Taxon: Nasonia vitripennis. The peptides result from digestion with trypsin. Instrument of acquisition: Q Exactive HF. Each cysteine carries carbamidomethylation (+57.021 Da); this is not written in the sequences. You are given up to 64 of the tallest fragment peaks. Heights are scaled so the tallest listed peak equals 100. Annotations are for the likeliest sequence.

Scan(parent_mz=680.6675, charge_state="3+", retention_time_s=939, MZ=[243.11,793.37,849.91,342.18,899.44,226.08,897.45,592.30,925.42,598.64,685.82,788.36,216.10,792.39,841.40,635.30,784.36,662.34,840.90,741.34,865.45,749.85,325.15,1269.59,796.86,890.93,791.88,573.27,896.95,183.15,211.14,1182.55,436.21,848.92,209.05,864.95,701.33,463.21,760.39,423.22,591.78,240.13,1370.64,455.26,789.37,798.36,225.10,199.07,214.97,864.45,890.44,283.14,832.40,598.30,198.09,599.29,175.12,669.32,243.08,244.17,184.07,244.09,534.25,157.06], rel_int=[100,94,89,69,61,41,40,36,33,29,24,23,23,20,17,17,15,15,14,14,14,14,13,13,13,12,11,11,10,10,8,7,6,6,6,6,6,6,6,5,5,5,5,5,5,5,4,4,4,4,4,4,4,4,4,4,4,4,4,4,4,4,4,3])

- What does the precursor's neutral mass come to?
  2038.981 Da, from (m/z − 1.00728) × 3.

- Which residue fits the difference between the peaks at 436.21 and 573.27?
  The interval measures 137.06 and matches histidine (H), residue mass 137.06.

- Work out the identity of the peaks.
  b2 243.11, y15²⁺ 793.37, y16²⁺ 849.91, b3 342.18, y17²⁺ 899.44, b2-NH3 226.08, y8 925.42, y13²⁺ 685.82, y7 788.36, internal-SQ 216.10, b8-NH3 841.40, y12²⁺ 635.30, y15-H2O²⁺ 784.36, y16-H2O²⁺ 840.90, y14-NH3²⁺ 741.34, y14²⁺ 749.85, b3-NH3 325.15, y12 1269.59, y17-NH3²⁺ 890.93, y5 573.27, y11 1182.55, y4 436.21, y6 701.33, y8²⁺ 463.21, y11²⁺ 591.78, y13 1370.64, b4 455.26, b2-H2O 225.10, y17-H2O²⁺ 890.44, internal-SQ-H2O 198.09, y1 175.12

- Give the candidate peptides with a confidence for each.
  NQVISQTSGSIHSQHSSSR
Confidence: high, 99%

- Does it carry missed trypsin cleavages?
  None.

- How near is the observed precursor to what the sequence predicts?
  Against the calculated m/z of 680.6666, the error is +1.3 ppm.